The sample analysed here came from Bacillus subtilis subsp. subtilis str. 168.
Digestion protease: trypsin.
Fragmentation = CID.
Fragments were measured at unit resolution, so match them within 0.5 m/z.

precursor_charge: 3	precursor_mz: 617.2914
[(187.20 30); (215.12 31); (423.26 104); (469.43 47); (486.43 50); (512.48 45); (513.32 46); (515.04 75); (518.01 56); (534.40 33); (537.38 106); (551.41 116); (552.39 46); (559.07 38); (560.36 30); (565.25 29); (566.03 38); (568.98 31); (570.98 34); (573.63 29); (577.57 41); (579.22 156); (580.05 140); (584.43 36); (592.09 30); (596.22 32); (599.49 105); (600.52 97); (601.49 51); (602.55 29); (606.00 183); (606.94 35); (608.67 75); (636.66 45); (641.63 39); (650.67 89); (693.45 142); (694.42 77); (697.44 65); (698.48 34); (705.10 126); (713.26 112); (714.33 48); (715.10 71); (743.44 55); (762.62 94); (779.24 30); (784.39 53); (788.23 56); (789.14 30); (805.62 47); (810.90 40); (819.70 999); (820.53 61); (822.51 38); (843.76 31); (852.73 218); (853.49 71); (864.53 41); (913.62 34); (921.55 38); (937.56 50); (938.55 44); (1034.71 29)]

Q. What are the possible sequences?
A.
1. IHEIGFSEDEAAQFEK	very high, 99%

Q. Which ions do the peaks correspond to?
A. 423.26 (y3), 469.43 (y8++), 551.41 (y4), 552.39 (y4 isotope), 577.57 (y10++), 579.22 (b10++), 606.00 (b11-H2O++), 650.67 (b12++ or y11++), 693.45 (y6), 694.42 (y6 isotope), 697.44 (b6), 698.48 (b6 isotope), 784.39 (b7), 822.51 (y7), 852.73 (b15++), 913.62 (b8), 937.56 (y8)

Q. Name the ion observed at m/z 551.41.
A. The annotation at m/z 551.41 is y4, which stands for the last 4 residues (QFEK), charge 1+.